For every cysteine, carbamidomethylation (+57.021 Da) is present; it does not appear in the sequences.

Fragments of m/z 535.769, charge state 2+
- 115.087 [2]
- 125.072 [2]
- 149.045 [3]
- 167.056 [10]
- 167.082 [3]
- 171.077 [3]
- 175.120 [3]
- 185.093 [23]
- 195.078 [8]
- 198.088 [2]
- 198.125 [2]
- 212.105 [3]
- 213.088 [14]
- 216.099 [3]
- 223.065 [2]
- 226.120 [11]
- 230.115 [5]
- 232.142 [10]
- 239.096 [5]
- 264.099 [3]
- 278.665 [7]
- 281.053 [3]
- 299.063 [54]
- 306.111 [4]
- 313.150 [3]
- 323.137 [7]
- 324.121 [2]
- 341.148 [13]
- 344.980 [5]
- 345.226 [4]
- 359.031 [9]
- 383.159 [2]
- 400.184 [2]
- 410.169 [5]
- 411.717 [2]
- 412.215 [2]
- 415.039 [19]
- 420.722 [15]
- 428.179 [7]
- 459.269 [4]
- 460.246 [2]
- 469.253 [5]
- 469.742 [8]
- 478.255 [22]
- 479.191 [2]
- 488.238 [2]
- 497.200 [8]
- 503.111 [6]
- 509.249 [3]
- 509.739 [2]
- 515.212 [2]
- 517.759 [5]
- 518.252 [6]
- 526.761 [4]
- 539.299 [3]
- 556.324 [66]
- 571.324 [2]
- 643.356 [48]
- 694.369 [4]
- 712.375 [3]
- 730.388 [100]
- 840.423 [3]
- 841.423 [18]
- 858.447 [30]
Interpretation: DPQSSPNLGR (prob. 99%)
Modifications: none; Molecular formula: C43H71N15O17; Species: Homo sapiens; Measured neutral mass: 1069.523 Da
Peaks accounted for: 175.120 y1, 185.093 a2, 195.078 b2-H2O, 198.088 int QS-H2O, 198.125 int PQ-CO, 212.105 int PN, 213.088 b2, 216.099 int QS, 226.120 int PQ, 232.142 y2, 278.665 y5++, 313.150 a3, 323.137 b3-H2O, 324.121 b3-NH3, 341.148 b3, 345.226 y3, 400.184 a4, 410.169 b4-H2O, 420.722 y8-H2O++, 428.179 b4, 459.269 y4, 469.253 y9-H2O++, 469.742 y9-NH3++, 478.255 y9++, 497.200 b5-H2O, 515.212 b5, 526.761 parent-H2O++, 539.299 y5-NH3, 556.324 y5, 643.356 y6, 712.375 y7-H2O, 730.388 y7, 841.423 y8-NH3, 858.447 y8

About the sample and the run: The biological material was derived from Homo sapiens. Fragmented by HCD.